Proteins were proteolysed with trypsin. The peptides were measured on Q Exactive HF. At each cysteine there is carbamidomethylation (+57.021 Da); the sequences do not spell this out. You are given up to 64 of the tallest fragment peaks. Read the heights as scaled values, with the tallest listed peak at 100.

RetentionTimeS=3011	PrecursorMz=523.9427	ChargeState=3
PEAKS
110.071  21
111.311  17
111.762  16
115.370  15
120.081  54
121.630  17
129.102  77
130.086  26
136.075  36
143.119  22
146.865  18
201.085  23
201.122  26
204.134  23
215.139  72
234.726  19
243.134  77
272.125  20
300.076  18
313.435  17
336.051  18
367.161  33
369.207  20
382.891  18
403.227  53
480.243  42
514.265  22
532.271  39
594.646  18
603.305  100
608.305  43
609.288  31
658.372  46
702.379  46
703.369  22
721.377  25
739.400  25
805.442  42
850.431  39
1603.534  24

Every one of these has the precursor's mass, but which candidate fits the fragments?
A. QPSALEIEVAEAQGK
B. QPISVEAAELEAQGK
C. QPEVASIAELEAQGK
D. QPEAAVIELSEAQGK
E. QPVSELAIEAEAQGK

A, sequence QPSALEIEVAEAQGK. Counting the matched b and y ions gives 7 for A, 4 for B, 4 for C, 4 for D and 5 for E.

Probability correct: 99%
What each peak is: {"204.134": "y(2) +GK", "403.227": "y(4) +AQ", "532.271": "y(5) +E", "603.305": "y(6) +A", "702.379": "y(7) +V", "721.377": "y(14)²⁺", "739.400": "b(7)", "129.102": "y(1)-H2O", "130.086": "y(1)-NH3", "514.265": "y(5)-H2O", "367.161": "b(4)-NH3", "480.243": "b(5)-NH3", "608.305": "b(6)-H2O", "609.288": "b(6)-NH3", "850.431": "b(8)-H2O", "201.085": "int(AE)", "215.139": "int(LE-CO)", "243.134": "int(LE)", "272.125": "int(AEA)"}